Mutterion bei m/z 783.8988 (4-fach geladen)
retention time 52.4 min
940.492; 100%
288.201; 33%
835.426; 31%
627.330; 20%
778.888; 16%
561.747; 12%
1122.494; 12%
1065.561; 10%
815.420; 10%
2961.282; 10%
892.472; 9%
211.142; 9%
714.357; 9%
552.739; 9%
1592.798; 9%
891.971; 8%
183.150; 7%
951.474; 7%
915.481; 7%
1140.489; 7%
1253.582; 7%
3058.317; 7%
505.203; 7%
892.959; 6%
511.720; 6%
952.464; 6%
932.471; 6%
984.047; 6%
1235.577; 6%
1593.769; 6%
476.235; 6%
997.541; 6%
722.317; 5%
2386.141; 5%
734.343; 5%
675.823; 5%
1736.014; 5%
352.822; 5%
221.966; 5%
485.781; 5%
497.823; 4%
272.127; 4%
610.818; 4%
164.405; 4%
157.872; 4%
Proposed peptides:
1) LC(cam)DPHVDTTTLPLLENNLRDPVESDLR	fairly confident
Modifications: carbamidomethylation on C2
Elemental formula: C133H218N38O47S
Monoisotopic mass: 3131.5557 Da
Intensity explained: 67%
Protein match: HTH OST-type domain-containing protein (lotr-1, A5Z2T6)
Residues the ladder does not order: L1-D3, P4-V6, D7-T10, N16-D20, P21-D25, L26-R27
Labelled peaks: 288.201 is y2 | 815.420 is y7 | 714.357 is y12++ | 778.888 is y13++ | 835.426 is y14++ | 891.971 is y15++ | 940.492 is y16++ | 627.330 is y16+++ | 915.481 is y24+++ | 722.317 is b6 | 1140.489 is b10 | 1253.582 is b11 | 675.823 is b12++ | 1122.494 is b10-H2O | 561.747 is b10-H2O++ | 1235.577 is b11-H2O | 183.150 is internal-LP-CO | 211.142 is internal-LP | 892.472 is y15++ M+1

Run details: The sample was obtained from Caenorhabditis elegans. Sample details: material: embryos; treatment: heat stress (26 °C); extract: GFP-Trap immunoprecipitation. The protein sample was treated with trypsin for digestion. Acquisition: HCD on Orbitrap Exploris 480.